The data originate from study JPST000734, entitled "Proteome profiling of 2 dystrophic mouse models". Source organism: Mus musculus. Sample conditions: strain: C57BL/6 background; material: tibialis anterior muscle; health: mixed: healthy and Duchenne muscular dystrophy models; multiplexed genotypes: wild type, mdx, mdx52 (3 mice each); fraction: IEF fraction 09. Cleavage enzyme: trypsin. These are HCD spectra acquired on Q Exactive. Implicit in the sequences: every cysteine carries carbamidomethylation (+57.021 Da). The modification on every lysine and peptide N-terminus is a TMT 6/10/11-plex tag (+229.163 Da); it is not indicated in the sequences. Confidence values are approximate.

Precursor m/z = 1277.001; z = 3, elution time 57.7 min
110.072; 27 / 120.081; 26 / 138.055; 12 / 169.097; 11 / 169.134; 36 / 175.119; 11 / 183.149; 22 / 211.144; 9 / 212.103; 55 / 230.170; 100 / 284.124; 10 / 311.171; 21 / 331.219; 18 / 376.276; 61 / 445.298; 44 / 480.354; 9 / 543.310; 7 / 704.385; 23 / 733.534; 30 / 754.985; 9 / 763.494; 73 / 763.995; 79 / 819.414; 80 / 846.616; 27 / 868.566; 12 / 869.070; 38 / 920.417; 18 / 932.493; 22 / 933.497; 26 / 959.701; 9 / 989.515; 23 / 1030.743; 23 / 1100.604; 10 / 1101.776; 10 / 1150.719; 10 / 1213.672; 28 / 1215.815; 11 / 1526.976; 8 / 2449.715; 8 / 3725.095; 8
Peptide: TMLEDLGM(ox)DDEGDDDPVPLPNVNAAILKK
Reliability: very high, 99%
Alternatives: none
Modifications: oxidation on M8
Formula: C157[13C]12H277N36[15N]3O56S2
Matched intensity: 70%
Protein match: S-phase kinase-associated protein 1 (Skp1, Q9WTX5)
Stretches of unproven order: M2-E4, M8-V17, P18-L19, P20-V22
Assigned peaks:
110.072; 27 ? / 120.081; 26 ? / 138.055; 12 ? / 169.097; 11 ? / 169.134; 36 ? / 175.119; 11 ? / 183.149; 22 PL-CO internal / 211.144; 9 PL internal / 212.103; 55 PN internal / 230.170; 100 tag ion / 284.124; 10 ? / 311.171; 21 PNV internal / 331.219; 18 b1 / 376.276; 61 y1 / 445.298; 44 ? / 480.354; 9 y4(2+) / 543.310; 7 ? / 704.385; 23 b4 / 733.534; 30 y2 / 754.985; 9 y10-NH3(2+) / 763.494; 73 y10(2+) / 763.995; 79 y10(2+) iso1 / 819.414; 80 b5 / 846.616; 27 y3 / 868.566; 12 y12(2+) / 869.070; 38 ? / 920.417; 18 ? / 932.493; 22 b6 / 933.497; 26 b6 iso1 / 959.701; 9 y4 / 989.515; 23 b7 / 1030.743; 23 y5 / 1100.604; 10 ? / 1101.776; 10 y6 / 1150.719; 10 ? / 1213.672; 28 ? / 1215.815; 11 y7 / 1526.976; 8 ? / 2449.715; 8 ? / 3725.095; 8 ?